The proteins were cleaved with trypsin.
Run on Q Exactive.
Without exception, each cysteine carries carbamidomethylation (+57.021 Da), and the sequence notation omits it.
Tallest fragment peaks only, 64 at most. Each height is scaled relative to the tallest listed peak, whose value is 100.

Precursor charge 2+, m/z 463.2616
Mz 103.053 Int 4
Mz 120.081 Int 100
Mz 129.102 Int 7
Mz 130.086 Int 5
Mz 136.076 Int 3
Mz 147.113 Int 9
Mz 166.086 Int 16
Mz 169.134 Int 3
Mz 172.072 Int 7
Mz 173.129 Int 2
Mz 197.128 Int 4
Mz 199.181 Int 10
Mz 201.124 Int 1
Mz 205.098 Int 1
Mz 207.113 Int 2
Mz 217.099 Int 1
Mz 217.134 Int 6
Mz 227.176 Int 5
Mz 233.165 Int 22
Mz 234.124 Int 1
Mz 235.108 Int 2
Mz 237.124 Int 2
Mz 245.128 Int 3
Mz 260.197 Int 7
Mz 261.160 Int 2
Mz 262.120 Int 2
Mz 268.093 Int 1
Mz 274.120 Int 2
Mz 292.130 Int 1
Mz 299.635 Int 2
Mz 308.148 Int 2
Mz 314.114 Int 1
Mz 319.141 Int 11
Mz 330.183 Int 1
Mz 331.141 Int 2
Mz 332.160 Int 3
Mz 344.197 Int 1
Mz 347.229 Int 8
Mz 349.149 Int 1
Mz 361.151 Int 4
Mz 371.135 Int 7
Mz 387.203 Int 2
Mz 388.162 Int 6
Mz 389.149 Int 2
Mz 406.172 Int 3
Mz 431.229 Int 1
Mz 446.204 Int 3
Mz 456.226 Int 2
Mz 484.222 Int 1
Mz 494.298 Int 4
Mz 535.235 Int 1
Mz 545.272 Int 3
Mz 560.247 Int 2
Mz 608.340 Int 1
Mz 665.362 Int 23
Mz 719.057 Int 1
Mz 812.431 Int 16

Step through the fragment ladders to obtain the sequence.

From precursor m/z 463.2616 and charge 2+, the neutral mass comes to 924.509 Da.

Take water plus a proton (19.018) as the start and read the y series from the C-terminus:
y1 147.113: +128.095 = K
y2 260.197: +113.084 = L/I
y3 347.229: +87.032 = S
y4 494.298: +147.069 = F
y5 608.340: +114.042 = N
y6 665.362: +57.022 = G
y7 812.431: +147.069 = F
Remaining mass between the last y ion and MH+: 113.08 = L/I

We match the spectrum to LFGNFSLK, calculated mass 924.507 Da. The masses do not tell L from I, so that choice is not read from the ladders.

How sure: confident, 99%
Annotated peaks:
immonium F	120.08
y1-H2O	129.10
y1-NH3	130.09
y1	147.11
int GN	172.07
int SL-CO	173.13
int SL	201.12
int FG	205.10
int FS-CO	207.11
int FS-H2O	217.10
a2	233.17
int NF-CO	234.12
int FS	235.11
y2	260.20
b2	261.16
int NF	262.12
int FGN	319.14
int NFS-H2O	331.14
y3	347.23
int NFS	349.15
int GNFS	406.17
y4	494.30
y5	608.34
y6	665.36
y7	812.43